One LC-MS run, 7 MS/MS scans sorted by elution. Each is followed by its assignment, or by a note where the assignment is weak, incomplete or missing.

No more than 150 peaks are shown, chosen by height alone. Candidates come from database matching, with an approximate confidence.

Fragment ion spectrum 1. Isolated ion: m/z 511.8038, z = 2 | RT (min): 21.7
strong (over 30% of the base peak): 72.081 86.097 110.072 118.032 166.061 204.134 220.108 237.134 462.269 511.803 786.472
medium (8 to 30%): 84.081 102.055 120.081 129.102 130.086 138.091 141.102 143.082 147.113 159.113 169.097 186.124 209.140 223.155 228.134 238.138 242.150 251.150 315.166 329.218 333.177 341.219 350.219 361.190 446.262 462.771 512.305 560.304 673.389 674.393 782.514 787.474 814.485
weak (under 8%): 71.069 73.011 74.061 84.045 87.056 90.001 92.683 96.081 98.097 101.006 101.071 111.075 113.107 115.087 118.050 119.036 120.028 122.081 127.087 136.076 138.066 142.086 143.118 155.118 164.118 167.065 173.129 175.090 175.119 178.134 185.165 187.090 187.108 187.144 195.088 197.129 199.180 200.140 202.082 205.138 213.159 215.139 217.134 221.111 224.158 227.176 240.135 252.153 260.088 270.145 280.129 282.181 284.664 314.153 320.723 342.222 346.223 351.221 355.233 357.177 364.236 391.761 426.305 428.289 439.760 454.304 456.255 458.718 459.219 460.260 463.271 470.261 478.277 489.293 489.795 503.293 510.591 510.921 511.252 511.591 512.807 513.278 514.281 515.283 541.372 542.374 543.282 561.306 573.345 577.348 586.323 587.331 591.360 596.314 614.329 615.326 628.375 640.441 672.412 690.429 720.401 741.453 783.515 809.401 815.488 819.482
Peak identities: 147.113: y1, 333.177: y2, 446.262: y3, 560.304: y4, 673.389: y5, 786.472: y6, 462.269: y7(2+), 237.134: b2, 350.219: b3, 577.348: b5, 690.429: b6, 129.102: y1-H2O, 130.086: y1-NH3, 315.166: y2-H2O, 543.282: y4-NH3, 209.140: a2, 503.293: precursor-NH3(2+), 511.803: precursor(2+), 199.180: internal-II-CO, 200.140: internal-IN-CO, 223.155: internal-HI-CO, 227.176: internal-II, 228.134: internal-IN, 251.150: internal-HI, 341.219: internal-IIN, 364.236: internal-HII, 454.304: internal-IINL, 478.277: internal-HIIN, 72.081: immonium V, 84.081: immonium K-NH3, 86.097: immonium L/I, 87.056: immonium N, 110.072: immonium H, 111.075: immonium H 13C, 224.158: internal-HI-CO 13C, 238.138: b2 13C, 252.153: internal-HI 13C, 342.222: internal-IIN 13C, 351.221: b3 13C, 462.771: y7(2+) 13C, 463.271: y7(2+) 13C2, 512.305: precursor(2+) 13C, 512.807: precursor(2+) 13C2, 561.306: y4 13C, 674.393: y5 13C, 787.474: y6 13C
Call: VHIINLE(cam)K, 0.70

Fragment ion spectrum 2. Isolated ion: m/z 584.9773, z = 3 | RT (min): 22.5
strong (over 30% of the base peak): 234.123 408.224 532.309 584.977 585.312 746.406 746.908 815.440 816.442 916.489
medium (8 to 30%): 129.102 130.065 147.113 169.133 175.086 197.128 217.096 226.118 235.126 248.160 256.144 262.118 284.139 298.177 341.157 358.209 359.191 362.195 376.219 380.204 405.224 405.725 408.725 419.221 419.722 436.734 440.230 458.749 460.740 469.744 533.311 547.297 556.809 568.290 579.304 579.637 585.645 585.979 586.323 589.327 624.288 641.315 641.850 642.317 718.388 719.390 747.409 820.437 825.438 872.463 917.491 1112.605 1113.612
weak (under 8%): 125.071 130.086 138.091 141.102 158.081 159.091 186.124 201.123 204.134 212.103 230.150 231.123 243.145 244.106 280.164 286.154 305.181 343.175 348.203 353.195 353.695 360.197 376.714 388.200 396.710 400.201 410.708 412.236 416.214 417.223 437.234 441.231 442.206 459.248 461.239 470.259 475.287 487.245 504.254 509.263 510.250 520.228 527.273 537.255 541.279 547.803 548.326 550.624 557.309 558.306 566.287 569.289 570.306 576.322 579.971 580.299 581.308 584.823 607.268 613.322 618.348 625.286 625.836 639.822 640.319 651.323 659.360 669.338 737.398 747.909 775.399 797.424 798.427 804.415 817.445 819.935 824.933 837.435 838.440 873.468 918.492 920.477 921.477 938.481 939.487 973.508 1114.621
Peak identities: 147.113: y1, 248.160: y2, 376.219: y3, 475.287: y4, 532.309: y5, 718.388: y6, 815.440: y7, 408.224: y7(2+), 916.489: y8, 458.749: y8(2+), 1112.605: y10, 556.809: y10(2+), 746.406: y13(2+), 819.935: y14(2+), 262.118: b2, 504.254: b4, 641.315: b5, 837.435: b7, 419.221: b7(2+), 938.481: b8, 469.744: b8(2+), 639.822: b11(2+), 129.102: y1-H2O, 130.086: y1-NH3, 230.150: y2-H2O, 358.209: y3-H2O, 359.191: y3-NH3, 797.424: y7-H2O, 737.398: y13-H2O(2+), 244.106: b2-H2O, 624.288: b5-NH3, 410.708: b7-NH3(2+), 920.477: b8-H2O, 460.740: b8-H2O(2+), 509.263: b9-H2O(2+), 234.123: a2, 613.322: a5, 579.304: precursor-NH3(3+), 584.977: precursor(3+), 169.133: internal-PV-CO, 197.128: internal-PV, 201.123: internal-VT, 243.145: internal-GK(cam), 256.144: internal-PW-CO, 280.164: internal-PVT-H2O, 284.139: internal-PW, 298.177: internal-PVT, 343.175: internal-WGV, 380.204: internal-GK(cam)H, 440.230: internal-PWGV, 442.206: internal-TPWG, 527.273: internal-FGK(cam)H, 568.290: internal-PWGVQ, 581.308: internal-PVTPW, 669.338: internal-PWGVQT, 159.091: immonium W, 235.126: a2 13C, 360.197: y3-NH3 13C, 408.725: y7(2+) 13C, 419.722: b7(2+) 13C, 441.231: internal-PWGV 13C, 459.248: y8(2+) 13C, 461.239: b8-H2O(2+) 13C, 533.311: y5 13C, 557.309: y10(2+) 13C, 569.289: internal-PWGVQ 13C, 579.637: precursor-NH3(3+) 13C, 579.971: precursor-NH3(3+) 13C2, 585.312: precursor(3+) 13C, 585.645: precursor(3+) 13C2, 585.979: precursor(3+) 13C3, 625.286: b5-NH3 13C, 640.319: b11(2+) 13C, 642.317: b5 13C, 719.390: y6 13C, 746.908: y13(2+) 13C, 747.409: y13(2+) 13C2, 747.909: y13(2+) 13C3, 798.427: y7-H2O 13C, 816.442: y7 13C, 817.445: y7 13C2, 820.437: y14(2+) 13C, 838.440: b7 13C, 917.491: y8 13C, 918.492: y8 13C2, 921.477: b8-H2O 13C, 939.487: b8 13C, 1113.612: y10 13C, 1114.621: y10 13C2
Call: NFGK(cam)HPVTPWGVQTK, 0.45; or NFGKH(cam)PVTPWGVQTK, 0.30

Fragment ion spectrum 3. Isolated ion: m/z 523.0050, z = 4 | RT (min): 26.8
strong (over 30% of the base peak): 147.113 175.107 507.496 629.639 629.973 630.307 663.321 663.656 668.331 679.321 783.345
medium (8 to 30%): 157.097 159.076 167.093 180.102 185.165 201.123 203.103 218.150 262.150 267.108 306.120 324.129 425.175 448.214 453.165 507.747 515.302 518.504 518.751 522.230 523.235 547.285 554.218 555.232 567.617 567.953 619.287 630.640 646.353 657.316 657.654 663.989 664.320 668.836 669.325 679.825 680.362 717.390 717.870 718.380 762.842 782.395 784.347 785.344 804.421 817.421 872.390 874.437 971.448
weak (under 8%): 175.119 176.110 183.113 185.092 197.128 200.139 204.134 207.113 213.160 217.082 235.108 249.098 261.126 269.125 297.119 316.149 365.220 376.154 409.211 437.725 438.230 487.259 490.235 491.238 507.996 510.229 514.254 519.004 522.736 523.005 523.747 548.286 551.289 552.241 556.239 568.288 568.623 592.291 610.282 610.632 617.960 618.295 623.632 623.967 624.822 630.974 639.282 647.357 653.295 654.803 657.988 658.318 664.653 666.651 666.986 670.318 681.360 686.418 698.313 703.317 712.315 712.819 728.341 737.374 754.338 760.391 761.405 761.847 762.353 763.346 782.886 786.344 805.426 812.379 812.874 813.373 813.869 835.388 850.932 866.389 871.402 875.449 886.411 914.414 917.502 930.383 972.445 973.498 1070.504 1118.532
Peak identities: 147.113: y1, 218.150: y2, 365.220: y3, 183.113: y3(2+), 680.362: y6, 874.437: y7, 437.725: y7(2+), 973.498: y8, 487.259: y8(2+), 551.289: y9(2+), 624.822: y10(2+), 668.331: y11(2+), 717.870: y12(2+), 782.395: y13(2+), 850.932: y14(2+), 567.617: y14(3+), 610.632: y15(3+), 629.639: y16(3+), 663.321: y17(3+), 203.103: b2, 754.338: b7, 200.139: y2-H2O, 201.123: y2-NH3, 185.092: b2-H2O, 175.107: a2, 518.504: precursor-H2O(4+), 518.751: precursor-NH3(4+), 523.005: precursor(4+), 306.120: internal-GEH-H2O, 316.149: internal-EVS, 324.129: internal-GEH, 425.175: internal-TGEH, 510.229: internal-VH(cam)SE, 176.110: a2 13C, 438.230: y7(2+) 13C, 519.004: precursor-NH3(4+) 13C, 567.953: y14(3+) 13C, 568.288: y14(3+) 13C2, 568.623: y14(3+) 13C3, 629.973: y16(3+) 13C, 630.307: y16(3+) 13C2, 630.640: y16(3+) 13C3, 663.656: y17(3+) 13C, 663.989: y17(3+) 13C2, 664.320: y17(3+) 13C3, 668.836: y11(2+) 13C, 681.360: y6 13C, 875.449: y7 13C
Call: TTGEHEVSFQVH(cam)SEVFAK, 0.70

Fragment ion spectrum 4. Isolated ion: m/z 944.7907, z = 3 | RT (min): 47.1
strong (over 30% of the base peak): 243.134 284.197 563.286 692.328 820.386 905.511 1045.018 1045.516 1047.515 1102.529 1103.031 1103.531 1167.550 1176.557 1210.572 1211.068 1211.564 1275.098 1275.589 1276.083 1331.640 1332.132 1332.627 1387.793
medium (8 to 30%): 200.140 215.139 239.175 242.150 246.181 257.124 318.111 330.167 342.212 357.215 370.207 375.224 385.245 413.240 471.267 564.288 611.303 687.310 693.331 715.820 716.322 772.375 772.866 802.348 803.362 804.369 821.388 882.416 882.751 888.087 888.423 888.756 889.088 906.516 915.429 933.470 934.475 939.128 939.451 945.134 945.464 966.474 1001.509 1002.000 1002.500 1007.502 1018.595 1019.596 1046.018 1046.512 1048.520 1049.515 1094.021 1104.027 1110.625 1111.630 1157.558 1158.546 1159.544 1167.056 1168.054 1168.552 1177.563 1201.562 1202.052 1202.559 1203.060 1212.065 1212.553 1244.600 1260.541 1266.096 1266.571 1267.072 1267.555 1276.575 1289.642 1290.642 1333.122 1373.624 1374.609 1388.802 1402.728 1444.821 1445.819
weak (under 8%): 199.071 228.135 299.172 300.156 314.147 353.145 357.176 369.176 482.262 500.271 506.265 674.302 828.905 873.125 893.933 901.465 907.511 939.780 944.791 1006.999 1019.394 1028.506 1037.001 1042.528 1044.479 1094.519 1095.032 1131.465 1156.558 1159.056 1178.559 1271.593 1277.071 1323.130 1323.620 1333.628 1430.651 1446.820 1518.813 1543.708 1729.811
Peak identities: 246.181: y2, 375.224: y3, 506.265: y4, 563.286: y5, 692.328: y6, 820.386: y7, 933.470: y8, 1047.515: y9, 1176.557: y10, 1289.642: y11, 1402.728: y12, 901.465: y15(2+), 1001.509: y17(2+), 1045.018: y18(2+), 1102.529: y19(2+), 1167.056: y20(2+), 1210.572: y21(2+), 1275.098: y22(2+), 1331.640: y23(2+), 888.087: y23(3+), 284.197: b3, 413.240: b4, 500.271: b5, 1430.651: b13, 715.820: b13(2+), 1543.708: b14, 772.375: b14(2+), 828.905: b15(2+), 1006.999: b18(2+), 357.215: y3-H2O, 803.362: y7-NH3, 1158.546: y10-H2O, 1094.021: y19-NH3(2+), 1201.562: y21-H2O(2+), 1266.096: y22-H2O(2+), 1266.571: y22-NH3(2+), 1323.130: y23-NH3(2+), 482.262: b5-H2O, 611.303: b6-H2O, 385.245: a4, 939.128: precursor-NH3(3+), 944.791: precursor(3+), 200.140: internal-NL-CO, 215.139: internal-IE-CO, 228.135: internal-NL, 242.150: internal-QL, 243.134: internal-IE, 318.111: internal-EGM, 330.167: internal-IES, 357.176: internal-DQL, 564.288: y5 13C, 693.331: y6 13C, 716.322: b13(2+) 13C, 804.369: y7-NH3 13C, 821.388: y7 13C, 888.423: y23(3+) 13C, 888.756: y23(3+) 13C2, 889.088: y23(3+) 13C3, 934.475: y8 13C, 1007.502: b18(2+) 13C, 1045.516: y18(2+) 13C, 1046.018: y18(2+) 13C2, 1046.512: y18(2+) 13C3, 1048.520: y9 13C, 1049.515: y9 13C2, 1094.519: y19-NH3(2+) 13C, 1103.031: y19(2+) 13C, 1103.531: y19(2+) 13C2, 1104.027: y19(2+) 13C3, 1159.544: y10-H2O 13C, 1167.550: y20(2+) 13C, 1168.054: y20(2+) 13C2, 1168.552: y20(2+) 13C3, 1177.563: y10 13C, 1178.559: y10 13C2, 1211.068: y21(2+) 13C, 1211.564: y21(2+) 13C2, 1212.065: y21(2+) 13C3, 1267.072: y22-NH3(2+) 13C, 1275.589: y22(2+) 13C, 1276.083: y22(2+) 13C2, 1276.575: y22(2+) 13C3, 1290.642: y11 13C, 1323.620: y23-NH3(2+) 13C, 1332.132: y23(2+) 13C, 1332.627: y23(2+) 13C2, 1333.122: y23(2+) 13C3
Call: AVIESEN(deam)SAERDQLLENLQEGMEVK, 0.99

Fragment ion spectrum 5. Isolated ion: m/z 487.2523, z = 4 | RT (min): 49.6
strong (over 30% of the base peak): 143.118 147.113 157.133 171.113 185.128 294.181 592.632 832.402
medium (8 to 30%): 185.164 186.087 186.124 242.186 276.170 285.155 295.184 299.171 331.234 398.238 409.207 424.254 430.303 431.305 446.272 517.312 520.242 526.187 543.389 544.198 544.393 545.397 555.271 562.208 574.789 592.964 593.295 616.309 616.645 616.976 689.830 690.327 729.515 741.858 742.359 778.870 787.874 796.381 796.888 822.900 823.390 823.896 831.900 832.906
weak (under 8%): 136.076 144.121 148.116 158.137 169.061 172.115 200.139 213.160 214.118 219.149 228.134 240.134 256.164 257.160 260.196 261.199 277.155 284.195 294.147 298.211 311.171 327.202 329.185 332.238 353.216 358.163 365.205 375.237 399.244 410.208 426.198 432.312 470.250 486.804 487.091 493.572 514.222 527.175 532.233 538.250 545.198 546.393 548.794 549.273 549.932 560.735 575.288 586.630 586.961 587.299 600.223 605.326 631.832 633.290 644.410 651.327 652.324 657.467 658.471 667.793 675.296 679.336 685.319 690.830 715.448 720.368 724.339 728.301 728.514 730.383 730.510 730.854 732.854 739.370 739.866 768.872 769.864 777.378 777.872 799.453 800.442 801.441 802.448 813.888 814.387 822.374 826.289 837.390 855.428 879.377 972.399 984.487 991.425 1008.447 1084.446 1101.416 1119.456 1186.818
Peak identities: 147.113: y1, 294.181: y2, 409.207: y3, 538.250: y4, 651.327: y5, 855.428: y7, 633.290: y10(2+), 689.830: y11(2+), 739.370: y12(2+), 796.381: y13(2+), 831.900: y14(2+), 592.632: y15(3+), 616.309: y16(3+), 171.113: b2, 284.195: b3, 574.789: b11(2+), 276.170: y2-H2O, 277.155: y2-NH3, 520.242: y4-H2O, 1119.456: y9-H2O, 730.854: y12-NH3(2+), 787.874: y13-NH3(2+), 822.900: y14-H2O(2+), 823.390: y14-NH3(2+), 143.118: a2, 256.164: internal-AIA, 285.155: internal-ANV, 299.171: internal-IAN, 327.202: internal-NVL, 358.163: internal-IED, 398.238: internal-IANV, 144.121: a2 13C, 148.116: y1 13C, 172.115: b2 13C, 295.184: y2 13C, 399.244: internal-IANV 13C, 410.208: y3 13C, 575.288: b11(2+) 13C, 592.964: y15(3+) 13C, 593.295: y15(3+) 13C2, 616.645: y16(3+) 13C, 616.976: y16(3+) 13C2, 690.327: y11(2+) 13C, 690.830: y11(2+) 13C2, 739.866: y12(2+) 13C, 796.888: y13(2+) 13C, 823.896: y14-NH3(2+) 13C, 832.402: y14(2+) 13C, 832.906: y14(2+) 13C2
Call: VAIANVLKEEGFIEDFK plus an aluminium ion in place of three protons (+23.958 Da), site not determined, 0.90

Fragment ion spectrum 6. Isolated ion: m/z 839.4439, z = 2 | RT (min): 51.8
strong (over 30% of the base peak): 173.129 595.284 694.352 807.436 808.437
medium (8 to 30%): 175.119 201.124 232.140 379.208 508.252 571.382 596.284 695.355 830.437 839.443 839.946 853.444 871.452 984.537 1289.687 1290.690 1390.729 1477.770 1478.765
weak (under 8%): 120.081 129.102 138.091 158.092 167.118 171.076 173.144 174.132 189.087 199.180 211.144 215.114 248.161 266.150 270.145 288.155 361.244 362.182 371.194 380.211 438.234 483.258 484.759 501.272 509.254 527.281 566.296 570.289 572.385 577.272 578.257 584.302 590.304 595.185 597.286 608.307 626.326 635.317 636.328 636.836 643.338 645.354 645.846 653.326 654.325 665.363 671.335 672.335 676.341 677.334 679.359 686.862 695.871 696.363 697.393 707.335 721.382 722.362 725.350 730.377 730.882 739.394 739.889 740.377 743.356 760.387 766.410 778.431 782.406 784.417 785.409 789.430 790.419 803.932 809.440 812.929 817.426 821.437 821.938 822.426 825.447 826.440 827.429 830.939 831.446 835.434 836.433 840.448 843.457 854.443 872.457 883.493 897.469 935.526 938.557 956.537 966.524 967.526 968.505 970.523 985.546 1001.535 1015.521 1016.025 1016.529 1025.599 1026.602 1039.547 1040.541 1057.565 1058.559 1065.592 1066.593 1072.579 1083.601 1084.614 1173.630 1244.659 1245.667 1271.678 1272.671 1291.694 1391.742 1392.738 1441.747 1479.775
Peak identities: 175.119: y1, 232.140: y2, 379.208: y3, 508.252: y4, 595.284: y5, 694.352: y6, 807.436: y7, 935.526: y8, 1289.687: y12, 1390.729: y13, 695.871: y13(2+), 1477.770: y14, 201.124: b2, 288.155: b3, 743.356: b8, 871.452: b9, 984.537: b10, 1083.601: b11, 158.092: y1-NH3, 215.114: y2-NH3, 362.182: y3-NH3, 577.272: y5-H2O, 578.257: y5-NH3, 676.341: y6-H2O, 789.430: y7-H2O, 1072.579: y10-NH3, 1271.678: y12-H2O, 686.862: y13-H2O(2+), 730.377: y14-H2O(2+), 270.145: b3-H2O, 371.194: b4-H2O, 725.350: b8-H2O, 853.444: b9-H2O, 966.524: b10-H2O, 1065.592: b11-H2O, 173.129: a2, 843.457: a9, 956.537: a10, 830.437: precursor-H2O(2+), 839.443: precursor(2+), 171.076: internal-ST-H2O, 189.087: internal-ST, 120.081: immonium F, 174.132: a2 13C, 380.211: y3 13C, 509.254: y4 13C, 596.284: y5 13C, 597.286: y5 13C2, 695.355: y6 13C, 696.363: y6 13C2, 730.882: y14-H2O(2+) 13C, 808.437: y7 13C, 809.440: y7 13C2, 830.939: precursor-H2O(2+) 13C, 831.446: precursor-H2O(2+) 13C2, 839.946: precursor(2+) 13C, 840.448: precursor(2+) 13C2, 854.443: b9-H2O 13C, 872.457: b9 13C, 967.526: b10-H2O 13C, 985.546: b10 13C, 1066.593: b11-H2O 13C, 1272.671: y12-H2O 13C, 1290.690: y12 13C, 1291.694: y12 13C2, 1391.742: y13 13C, 1392.738: y13 13C2, 1478.765: y14 13C, 1479.775: y14 13C2
Call: SLSTEAT(-h2o)AKIVSEFGR, 0.75; or SLSTE(-h2o)ATAKIVSEFGR, 0.10

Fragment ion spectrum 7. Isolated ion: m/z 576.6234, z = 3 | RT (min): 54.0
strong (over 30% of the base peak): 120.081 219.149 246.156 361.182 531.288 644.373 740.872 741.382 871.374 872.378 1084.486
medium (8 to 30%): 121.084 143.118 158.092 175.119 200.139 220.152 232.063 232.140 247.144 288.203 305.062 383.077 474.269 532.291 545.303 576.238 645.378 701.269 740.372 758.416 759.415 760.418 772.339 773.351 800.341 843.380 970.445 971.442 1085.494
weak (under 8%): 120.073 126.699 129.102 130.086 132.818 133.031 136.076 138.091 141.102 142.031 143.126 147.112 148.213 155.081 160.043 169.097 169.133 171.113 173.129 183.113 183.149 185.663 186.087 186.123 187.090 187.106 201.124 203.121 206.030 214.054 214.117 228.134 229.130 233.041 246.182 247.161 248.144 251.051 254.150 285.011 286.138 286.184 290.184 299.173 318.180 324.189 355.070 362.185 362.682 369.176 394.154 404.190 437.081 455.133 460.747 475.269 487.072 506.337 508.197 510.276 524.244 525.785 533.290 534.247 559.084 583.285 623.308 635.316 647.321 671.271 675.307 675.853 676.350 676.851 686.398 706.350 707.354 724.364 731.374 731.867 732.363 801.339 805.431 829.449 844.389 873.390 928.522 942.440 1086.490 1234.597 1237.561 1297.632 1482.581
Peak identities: 175.119: y1, 246.156: y2, 361.182: y3, 474.269: y4, 531.288: y5, 644.373: y6, 758.416: y7, 928.522: y9, 247.144: b2, 701.269: b6, 800.341: b7, 871.374: b8, 970.445: b9, 1084.486: b10, 158.092: y1-NH3, 741.382: y7-NH3, 732.363: y14-H2O(2+), 1237.561: b12-NH3, 219.149: a2, 843.380: a8, 143.118: internal-VA-CO, 169.097: internal-SV-H2O, 171.113: internal-VA, 186.123: internal-VN-CO, 187.106: internal-SV, 200.139: internal-NL-CO, 214.117: internal-VN, 228.134: internal-NL, 286.138: internal-DVA, 455.133: internal-E(al)SVD, 120.081: immonium F, 121.084: immonium F 13C, 220.152: a2 13C, 247.161: y2 13C, 248.144: b2 13C, 362.185: y3 13C, 475.269: y4 13C, 532.291: y5 13C, 533.290: y5 13C2, 645.378: y6 13C, 759.415: y7 13C, 760.418: y7 13C2, 801.339: b7 13C, 844.389: a8 13C, 872.378: b8 13C, 971.442: b9 13C, 1085.494: b10 13C, 1086.490: b10 13C2
Call: FVESVDVAVNLGIDAR, carrying an aluminium ion in place of three protons (+23.958 Da) at an undetermined site, 0.90

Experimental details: Proteolytic enzyme: trypsin. For these spectra the fragmentation method was HCD.